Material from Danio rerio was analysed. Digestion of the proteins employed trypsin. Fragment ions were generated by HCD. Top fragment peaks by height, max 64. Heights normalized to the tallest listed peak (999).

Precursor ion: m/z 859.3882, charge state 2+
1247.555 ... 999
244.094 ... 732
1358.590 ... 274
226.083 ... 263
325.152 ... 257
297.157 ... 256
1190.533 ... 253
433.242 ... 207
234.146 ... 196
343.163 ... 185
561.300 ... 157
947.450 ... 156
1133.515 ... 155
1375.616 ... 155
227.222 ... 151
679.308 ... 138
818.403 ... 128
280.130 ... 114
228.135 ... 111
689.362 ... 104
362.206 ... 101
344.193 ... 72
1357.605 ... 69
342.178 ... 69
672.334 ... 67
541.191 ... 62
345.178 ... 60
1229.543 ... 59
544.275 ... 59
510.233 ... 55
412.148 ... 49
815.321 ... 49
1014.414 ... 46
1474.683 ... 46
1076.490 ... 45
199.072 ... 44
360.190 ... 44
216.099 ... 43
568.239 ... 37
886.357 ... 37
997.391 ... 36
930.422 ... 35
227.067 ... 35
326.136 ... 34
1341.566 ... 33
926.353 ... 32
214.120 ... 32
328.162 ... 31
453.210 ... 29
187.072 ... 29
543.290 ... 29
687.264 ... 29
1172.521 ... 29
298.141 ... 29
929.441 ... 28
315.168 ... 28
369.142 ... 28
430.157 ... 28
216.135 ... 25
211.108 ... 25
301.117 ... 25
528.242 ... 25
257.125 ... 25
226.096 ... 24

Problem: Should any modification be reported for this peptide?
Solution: No, none to report.

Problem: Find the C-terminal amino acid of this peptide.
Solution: Lysine (K)

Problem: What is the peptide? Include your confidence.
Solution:
1. ENVQGGGEEEQQAQSK 99%

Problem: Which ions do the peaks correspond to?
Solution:
187.072: internal GE
214.120: internal NV
216.099: a2
216.135: y2-H2O
226.083: b2-H2O
227.067: b2-NH3
228.135: internal VQ
234.146: y2
244.094: b2
257.125: internal QQ
301.117: internal GGGE
315.168: a3
325.152: b3-H2O
326.136: b3-NH3
328.162: internal QQA
342.178: internal NVQ
343.163: b3
344.193: y3-H2O
345.178: y3-NH3
362.206: y3
433.242: y4
453.210: b4-H2O
510.233: b5-H2O
528.242: b5
543.290: y5-H2O
544.275: y5-NH3
561.300: y5
568.239: b6-NH3
672.334: y6-NH3
679.308: y13-H2O++
689.362: y6
818.403: y7
929.441: y8-H2O
930.422: y8-NH3
947.450: y8
1076.490: y9
1133.515: y10
1172.521: y11-H2O
1190.533: y11
1229.543: y12-H2O
1247.555: y12
1357.605: y13-H2O
1358.590: y13-NH3
1375.616: y13
1474.683: y14